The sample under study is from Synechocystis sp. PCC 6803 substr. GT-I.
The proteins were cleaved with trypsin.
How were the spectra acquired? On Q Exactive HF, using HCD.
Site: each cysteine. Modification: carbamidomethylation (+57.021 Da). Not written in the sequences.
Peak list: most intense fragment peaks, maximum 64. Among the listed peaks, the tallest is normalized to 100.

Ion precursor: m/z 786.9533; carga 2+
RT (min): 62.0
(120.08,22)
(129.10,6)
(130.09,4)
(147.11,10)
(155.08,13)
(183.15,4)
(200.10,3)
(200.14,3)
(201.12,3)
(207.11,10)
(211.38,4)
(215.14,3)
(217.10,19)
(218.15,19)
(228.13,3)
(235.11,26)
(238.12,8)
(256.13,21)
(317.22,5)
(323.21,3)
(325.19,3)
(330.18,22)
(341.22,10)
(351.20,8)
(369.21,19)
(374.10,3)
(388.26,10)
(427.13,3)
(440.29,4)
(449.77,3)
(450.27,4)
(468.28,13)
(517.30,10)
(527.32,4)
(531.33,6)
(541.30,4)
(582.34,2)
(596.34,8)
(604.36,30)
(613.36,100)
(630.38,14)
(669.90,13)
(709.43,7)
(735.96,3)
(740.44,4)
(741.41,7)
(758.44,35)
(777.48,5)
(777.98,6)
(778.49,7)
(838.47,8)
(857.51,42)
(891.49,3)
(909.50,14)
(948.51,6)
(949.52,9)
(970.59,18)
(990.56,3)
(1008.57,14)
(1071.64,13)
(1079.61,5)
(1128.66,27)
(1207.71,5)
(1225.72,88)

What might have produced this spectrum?
#1 FSLPGTLVQLEAVAK - 99%

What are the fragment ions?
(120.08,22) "imm. F"
(129.10,6) "y1-H2O"
(130.09,4) "y1-NH3"
(147.11,10) "y1"
(155.08,13) "internal-PG"
(183.15,4) "none"
(200.10,3) "none"
(200.14,3) "y2-H2O"
(201.12,3) "y2-NH3"
(207.11,10) "a2"
(211.38,4) "none"
(215.14,3) "internal-TL"
(217.10,19) "b2-H2O"
(218.15,19) "y2"
(228.13,3) "internal-VQ"
(235.11,26) "b2"
(238.12,8) "internal-PGT-H2O"
(256.13,21) "internal-PGT"
(317.22,5) "y3"
(323.21,3) "none"
(325.19,3) "none"
(330.18,22) "b3-H2O"
(341.22,10) "internal-LVQ"
(351.20,8) "none"
(369.21,19) "internal-LPGT"
(374.10,3) "none"
(388.26,10) "y4"
(427.13,3) "none"
(440.29,4) "none"
(449.77,3) "none"
(450.27,4) "none"
(468.28,13) "internal-PGTLV"
(517.30,10) "y5"
(527.32,4) "y10-H2O^2+"
(531.33,6) "none"
(541.30,4) "none"
(582.34,2) "none"
(596.34,8) "internal-PGTLVQ"
(604.36,30) "y12-H2O^2+"
(613.36,100) "y12^2+"
(630.38,14) "y6"
(669.90,13) "y13^2+"
(709.43,7) "none"
(735.96,3) "none"
(740.44,4) "y7-H2O"
(741.41,7) "y7-NH3"
(758.44,35) "y7"
(777.48,5) "none"
(777.98,6) "none"
(778.49,7) "none"
(838.47,8) "none"
(857.51,42) "y8"
(891.49,3) "none"
(909.50,14) "none"
(948.51,6) "none"
(949.52,9) "none"
(970.59,18) "y9"
(990.56,3) "none"
(1008.57,14) "none"
(1071.64,13) "y10"
(1079.61,5) "none"
(1128.66,27) "y11"
(1207.71,5) "y12-H2O"
(1225.72,88) "y12"